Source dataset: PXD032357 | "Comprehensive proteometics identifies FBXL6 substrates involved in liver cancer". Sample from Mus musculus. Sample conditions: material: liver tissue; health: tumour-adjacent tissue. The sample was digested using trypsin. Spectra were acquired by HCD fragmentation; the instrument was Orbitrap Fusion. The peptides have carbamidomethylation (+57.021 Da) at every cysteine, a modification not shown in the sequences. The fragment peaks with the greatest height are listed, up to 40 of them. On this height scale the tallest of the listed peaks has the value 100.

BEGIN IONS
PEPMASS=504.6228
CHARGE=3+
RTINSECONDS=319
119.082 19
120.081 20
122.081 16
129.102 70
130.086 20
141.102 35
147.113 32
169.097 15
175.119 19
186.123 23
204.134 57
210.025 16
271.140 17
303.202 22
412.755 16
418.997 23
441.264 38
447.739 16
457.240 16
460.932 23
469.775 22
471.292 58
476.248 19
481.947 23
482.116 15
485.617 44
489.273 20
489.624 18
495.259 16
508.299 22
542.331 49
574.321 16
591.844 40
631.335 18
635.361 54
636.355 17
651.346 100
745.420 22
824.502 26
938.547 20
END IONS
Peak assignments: 147.11 is y1, 204.13 is y2, 303.20 is y3, 471.29 is y5, 542.33 is y6, 441.26 is y8^2, 938.55 is y9, 469.78 is y9^2, 574.32 is b6, 631.34 is b7, 129.10 is y1-18, 130.09 is y1-17, 186.12 is y2-18, 457.24 is b5-18
Assignment: KSSATVGPK(gg)APAVGK
How sure: confident, 98%
Alternative assignments: none
Mods: a diglycine remnant of ubiquitin on K9
Molecular formula: C65H114N20O21
Observed mass: 1510.847 Da